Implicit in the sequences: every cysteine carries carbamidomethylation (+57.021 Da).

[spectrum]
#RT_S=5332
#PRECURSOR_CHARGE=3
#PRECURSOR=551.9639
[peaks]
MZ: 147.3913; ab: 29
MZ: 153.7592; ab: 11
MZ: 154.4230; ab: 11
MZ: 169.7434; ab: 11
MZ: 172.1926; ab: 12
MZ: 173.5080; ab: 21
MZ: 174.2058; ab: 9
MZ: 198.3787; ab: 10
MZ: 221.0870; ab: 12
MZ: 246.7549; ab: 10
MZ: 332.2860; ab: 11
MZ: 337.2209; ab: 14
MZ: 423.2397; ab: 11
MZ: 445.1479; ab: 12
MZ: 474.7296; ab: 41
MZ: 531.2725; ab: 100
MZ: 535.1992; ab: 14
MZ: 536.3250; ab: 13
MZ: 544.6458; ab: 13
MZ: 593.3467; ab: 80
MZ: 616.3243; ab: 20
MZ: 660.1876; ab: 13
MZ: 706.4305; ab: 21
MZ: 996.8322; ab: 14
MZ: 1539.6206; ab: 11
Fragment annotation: y3 +TFR 423.2397, y4 +L 536.3250, y5 +G 593.3467, y6 +L 706.4305, b8²⁺ 474.7296, b9²⁺ +L 531.2725, b11²⁺ +GL 616.3243
Best match: YGREDLDVLGLTFR
Probability correct: 0.70
Other possibilities: YGRDDLEVIGLTFR, 0.15
Neutral mass: 1652.870 Da

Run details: The specimen is from Homo sapiens. Sample conditions: strain: HEK293F; material: purified mGlu3-beta-arrestin1-scFv30 protein complex; genotype: co-expression of FLAG-mGlu3, beta-arrestin1-scFv30 and GRK2; medium: SMM293-TII expression medium; time: 48 h post-transfection; extract: Fe-NTA phosphopeptide enrichment of tryptic digest. Digest: trypsin. Measured on Orbitrap Fusion (CID).